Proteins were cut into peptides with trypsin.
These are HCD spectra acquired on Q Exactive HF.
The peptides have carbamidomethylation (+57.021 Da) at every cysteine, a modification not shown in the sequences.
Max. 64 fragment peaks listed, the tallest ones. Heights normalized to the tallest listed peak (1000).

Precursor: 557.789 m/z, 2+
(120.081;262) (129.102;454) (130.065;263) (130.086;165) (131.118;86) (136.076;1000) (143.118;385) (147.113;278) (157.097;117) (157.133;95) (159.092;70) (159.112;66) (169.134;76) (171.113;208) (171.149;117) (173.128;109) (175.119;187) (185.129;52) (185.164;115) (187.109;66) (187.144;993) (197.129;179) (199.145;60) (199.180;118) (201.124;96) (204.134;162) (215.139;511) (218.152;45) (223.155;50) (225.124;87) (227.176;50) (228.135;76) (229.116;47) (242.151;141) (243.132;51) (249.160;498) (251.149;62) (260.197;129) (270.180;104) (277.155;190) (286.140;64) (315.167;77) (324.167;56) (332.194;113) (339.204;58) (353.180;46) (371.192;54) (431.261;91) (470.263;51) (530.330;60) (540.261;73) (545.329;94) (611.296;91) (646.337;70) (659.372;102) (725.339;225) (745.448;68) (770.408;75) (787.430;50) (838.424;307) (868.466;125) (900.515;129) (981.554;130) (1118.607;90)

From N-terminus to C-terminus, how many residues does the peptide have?
Residue count: 9.

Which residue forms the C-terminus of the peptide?
R = arginine.

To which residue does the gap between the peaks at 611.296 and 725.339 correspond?
The gap comes to 114.043. The residue that fits is asparagine (N), residue mass 114.043.

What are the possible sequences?
YLLNAAYMR
ID confidence: almost certain
Next best: n/a

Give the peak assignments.
- 136.08: imm. Y
- 175.12: y1
- 249.16: a2
- 277.16: b2
- 540.26: y4
- 611.30: y5
- 725.34: y6
- 838.42: y7
Probably co-isolated: VGLVSVHLYRPFSAK [z=3] - y1 147.11, b2 157.10, y2 218.15, b3 270.18, y7 868.47, y8 981.55, y9 1118.61